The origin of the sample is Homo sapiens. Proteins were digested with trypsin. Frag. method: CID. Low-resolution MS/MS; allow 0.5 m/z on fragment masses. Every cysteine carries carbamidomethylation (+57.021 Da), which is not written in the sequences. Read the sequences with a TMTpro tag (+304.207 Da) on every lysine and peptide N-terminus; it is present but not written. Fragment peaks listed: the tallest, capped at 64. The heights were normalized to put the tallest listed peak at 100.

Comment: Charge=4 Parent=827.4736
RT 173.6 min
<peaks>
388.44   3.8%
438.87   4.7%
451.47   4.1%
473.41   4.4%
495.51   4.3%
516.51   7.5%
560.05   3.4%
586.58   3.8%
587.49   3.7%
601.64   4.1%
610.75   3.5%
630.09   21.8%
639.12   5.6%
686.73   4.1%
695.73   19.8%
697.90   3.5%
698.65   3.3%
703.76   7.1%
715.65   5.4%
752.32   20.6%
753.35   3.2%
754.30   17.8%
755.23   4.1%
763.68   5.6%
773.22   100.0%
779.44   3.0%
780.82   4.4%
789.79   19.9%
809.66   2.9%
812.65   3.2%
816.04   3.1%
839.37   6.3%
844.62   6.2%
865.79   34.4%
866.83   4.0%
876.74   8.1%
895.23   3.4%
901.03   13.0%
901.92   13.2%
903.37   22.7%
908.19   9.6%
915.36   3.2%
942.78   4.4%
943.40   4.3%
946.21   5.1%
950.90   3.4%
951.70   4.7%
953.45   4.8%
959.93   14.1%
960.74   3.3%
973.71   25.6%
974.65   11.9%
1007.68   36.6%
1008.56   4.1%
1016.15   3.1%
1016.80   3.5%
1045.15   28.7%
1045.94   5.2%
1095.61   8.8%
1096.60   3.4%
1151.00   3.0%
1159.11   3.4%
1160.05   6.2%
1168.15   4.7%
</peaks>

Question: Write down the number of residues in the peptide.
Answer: It has 24 residues.

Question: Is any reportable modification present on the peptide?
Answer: Negative.

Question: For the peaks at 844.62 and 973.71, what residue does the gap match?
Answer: Observed difference: 129.09. Matching residue: glutamate (E). Residue mass: 129.04.

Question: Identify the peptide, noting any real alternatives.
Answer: TVEELLETGLIQVATKEEELNAIR (near certain)

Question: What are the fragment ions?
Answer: b13²⁺ (865.79), y8 (973.71), y13²⁺ (903.37), b11²⁺ (752.32), y11²⁺ (789.79), b10²⁺ (695.73), y10²⁺ (754.30), y14²⁺ (959.93), b14²⁺ (901.03), y8+i (974.65), y17²⁺ (1095.61), b5 (876.74), y12²⁺ (839.37), y7 (844.62), b4 (763.68), y6 (715.65), y4 (473.41), y5 (586.58)

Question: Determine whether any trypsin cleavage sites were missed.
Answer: 1 missed: after K16.

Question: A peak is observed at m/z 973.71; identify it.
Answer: m/z 973.71 corresponds to y8, i.e. the last 8 residues (EEELNAIR), charge 1+.